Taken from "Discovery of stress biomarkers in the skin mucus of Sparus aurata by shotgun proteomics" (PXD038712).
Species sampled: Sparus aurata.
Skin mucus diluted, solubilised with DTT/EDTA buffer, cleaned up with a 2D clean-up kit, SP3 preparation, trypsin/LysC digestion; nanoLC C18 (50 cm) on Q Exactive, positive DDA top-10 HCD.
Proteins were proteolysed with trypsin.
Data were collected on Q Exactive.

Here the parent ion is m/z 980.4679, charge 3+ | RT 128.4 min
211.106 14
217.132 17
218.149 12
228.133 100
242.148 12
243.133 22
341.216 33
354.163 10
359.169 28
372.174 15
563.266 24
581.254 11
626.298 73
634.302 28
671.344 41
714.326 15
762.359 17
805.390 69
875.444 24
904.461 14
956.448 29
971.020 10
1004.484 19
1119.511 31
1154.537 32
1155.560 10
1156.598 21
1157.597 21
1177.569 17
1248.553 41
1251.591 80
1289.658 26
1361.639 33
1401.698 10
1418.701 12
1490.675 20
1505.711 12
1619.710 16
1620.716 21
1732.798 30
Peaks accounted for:
359.169 → int(PFN)
581.254 → int(PPEEQ)
626.298 → y11²⁺
671.344 → y6
714.326 → b7
956.448 → b9
1154.537 → y10
1251.591 → y11
Interpretation: IALDEGDIELTC[Carbamidomethyl]PFNPPEEQPQNGQK (0.60)